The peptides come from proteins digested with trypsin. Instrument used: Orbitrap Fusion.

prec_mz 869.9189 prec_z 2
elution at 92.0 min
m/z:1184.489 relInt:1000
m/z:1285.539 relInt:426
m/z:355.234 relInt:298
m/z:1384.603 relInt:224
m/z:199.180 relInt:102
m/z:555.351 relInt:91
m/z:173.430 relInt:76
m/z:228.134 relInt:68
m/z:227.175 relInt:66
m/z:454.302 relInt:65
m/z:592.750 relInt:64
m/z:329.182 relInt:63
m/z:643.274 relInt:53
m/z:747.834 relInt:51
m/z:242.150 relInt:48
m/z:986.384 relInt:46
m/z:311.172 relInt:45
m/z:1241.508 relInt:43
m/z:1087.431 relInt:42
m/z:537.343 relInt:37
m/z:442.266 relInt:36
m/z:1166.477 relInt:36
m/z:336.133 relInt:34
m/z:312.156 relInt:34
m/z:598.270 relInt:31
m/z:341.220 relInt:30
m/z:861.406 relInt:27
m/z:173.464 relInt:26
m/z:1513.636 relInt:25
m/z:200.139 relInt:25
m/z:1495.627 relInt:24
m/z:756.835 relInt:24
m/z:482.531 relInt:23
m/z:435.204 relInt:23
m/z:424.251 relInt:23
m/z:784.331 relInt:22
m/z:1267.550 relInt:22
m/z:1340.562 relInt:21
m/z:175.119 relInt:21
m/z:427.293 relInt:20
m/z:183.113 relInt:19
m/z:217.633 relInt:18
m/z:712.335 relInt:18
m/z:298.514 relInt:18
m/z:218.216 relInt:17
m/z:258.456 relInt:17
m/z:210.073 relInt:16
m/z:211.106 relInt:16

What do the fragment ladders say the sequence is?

Neutral precursor mass: 1737.823 Da, from m/z 869.9189 at charge 2+.

We read the y series from the C-terminus, starting from water plus a proton (19.018):
y1 175.119: +156.101 = R
y2 336.133: +161.014 = C(+58.01)
y3 435.204: +99.071 = V
y4 598.270: +163.066 = Y
y? 784.331: +186.061 = perhaps W, or A + D, or E + G (order unknown)
y? 986.384: +202.053 = perhaps D + S (order unknown)
y? 1087.431: +101.047 = T
y? 1184.489: +97.058 = P
y? 1285.539: +101.050 = T
y? 1384.603: +99.064 = V
What remains between the final y ion and the whole peptide (MH+)? 354.23 = a gap (residues unknown)

b ions, from the N-terminus, starting at a proton (1.007):
b2 227.175: +226.168 = tentatively L/I + L/I
b3 355.234: +128.059 = Q
b4 454.302: +99.068 = V
b5 555.351: +101.049 = T

Putting the steps together: (226.168 Da)QVTPT(202.053 Da)(186.061 Da)YVC[Carboxymethyl]R. This is not a full sequence.

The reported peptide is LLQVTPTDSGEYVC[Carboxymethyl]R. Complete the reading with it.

The gap of 226.168 is LL, calculated 226.168.
The gap of 202.053 is DS, calculated 202.059.
The gap of 186.061 is GE, calculated 186.064.
The whole peptide comes to 1737.824 Da, against 1737.823 measured.

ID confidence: almost certain
Ions assigned: 1184.489 [y10], 1285.539 [y11], 355.234 [b3], 1384.603 [y12], 199.180 [a2], 555.351 [b5], 228.134 [internal QV], 227.175 [b2], 454.302 [b4], 592.750 [y10²⁺], 329.182 [internal QVT], 643.274 [y11²⁺], 747.834 [y13-H2O²⁺], 242.150 [internal LQ], 986.384 [y8], 311.172 [internal QVT-H2O], 1087.431 [y9], 537.343 [b5-H2O], 442.266 [internal LQVT], 1166.477 [y10-H2O], 336.133 [y2], 598.270 [y4], 341.220 [internal LQV], 861.406 [precursor-NH3²⁺], 200.139 [internal QV-CO], 1495.627 [y13-NH3], 756.835 [y13²⁺], 435.204 [y3], 784.331 [y6], 175.119 [y1]